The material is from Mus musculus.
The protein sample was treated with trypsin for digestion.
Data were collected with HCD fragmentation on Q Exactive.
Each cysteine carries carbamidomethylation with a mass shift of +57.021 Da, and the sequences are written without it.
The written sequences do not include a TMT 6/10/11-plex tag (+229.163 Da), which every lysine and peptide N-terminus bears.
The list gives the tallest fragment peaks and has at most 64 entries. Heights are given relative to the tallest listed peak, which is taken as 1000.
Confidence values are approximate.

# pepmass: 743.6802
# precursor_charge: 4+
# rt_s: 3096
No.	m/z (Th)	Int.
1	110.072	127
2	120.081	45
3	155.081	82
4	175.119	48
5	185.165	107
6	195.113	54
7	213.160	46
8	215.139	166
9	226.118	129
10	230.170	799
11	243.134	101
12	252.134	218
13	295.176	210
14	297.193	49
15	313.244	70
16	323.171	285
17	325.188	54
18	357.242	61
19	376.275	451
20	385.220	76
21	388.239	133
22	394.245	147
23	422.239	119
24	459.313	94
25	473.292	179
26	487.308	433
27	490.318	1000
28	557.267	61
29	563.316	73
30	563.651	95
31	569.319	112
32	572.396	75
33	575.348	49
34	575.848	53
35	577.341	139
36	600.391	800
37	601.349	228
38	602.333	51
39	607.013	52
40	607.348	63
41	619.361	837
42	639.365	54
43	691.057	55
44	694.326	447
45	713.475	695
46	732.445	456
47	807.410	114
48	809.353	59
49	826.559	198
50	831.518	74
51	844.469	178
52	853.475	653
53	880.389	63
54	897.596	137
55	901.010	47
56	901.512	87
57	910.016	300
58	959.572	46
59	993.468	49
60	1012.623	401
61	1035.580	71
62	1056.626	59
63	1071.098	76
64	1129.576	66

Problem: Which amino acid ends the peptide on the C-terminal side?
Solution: That is lysine (K).

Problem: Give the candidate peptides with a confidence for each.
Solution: GTVIIIAN(deam)HGDRIDIPPGAVLENK
Estimated confidence: 99%
Could also be: none found

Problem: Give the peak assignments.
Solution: 110.072 is H immonium, 155.081 is internal-PG, 185.165 is internal-VI-28, 195.113 is internal-PP, 213.160 is internal-VI, 215.139 is internal-LE-28, 226.118 is internal-PGA, 230.170 is tag ion, 243.134 is internal-LE, 252.134 is internal-PPG, 323.171 is internal-PPGA, 325.188 is internal-PGAV, 376.275 is y1, 385.220 is internal-DRI, 388.239 is b2, 422.239 is internal-PPGAV, 459.313 is a3, 473.292 is y2-17, 487.308 is b3, 490.318 is y2, 569.319 is b14(3+), 572.396 is a4, 575.348 is b9(2+), 575.848 is b9(2+) M+1, 577.341 is y9(2+), 600.391 is b4, 601.349 is y3-18, 602.333 is y3-17, 607.013 is b15(3+), 607.348 is b15(3+) M+1, 619.361 is y3, 639.365 is b16(3+), 713.475 is b5, 732.445 is y4, 826.559 is b6, 831.518 is y5, 844.469 is b14-18(2+), 853.475 is b14(2+), 897.596 is b7, 901.010 is b15-18(2+), 901.512 is b15-17(2+), 910.016 is b15(2+), 959.572 is y7, 1012.623 is b8, 1035.580 is b18(2+), 1056.626 is y8, 1071.098 is b19(2+)

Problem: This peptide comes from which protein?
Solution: UTP--glucose-1-phosphate uridylyltransferase (Ugp2, Q91ZJ5), residues 474 to 497.

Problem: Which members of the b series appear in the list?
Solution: b2, b3, b4, b5, b6, b7, b8, b9, b14, b15, b16, b18 and b19.

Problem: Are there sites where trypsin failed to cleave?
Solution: Missed cleavage count: 1; located after R12.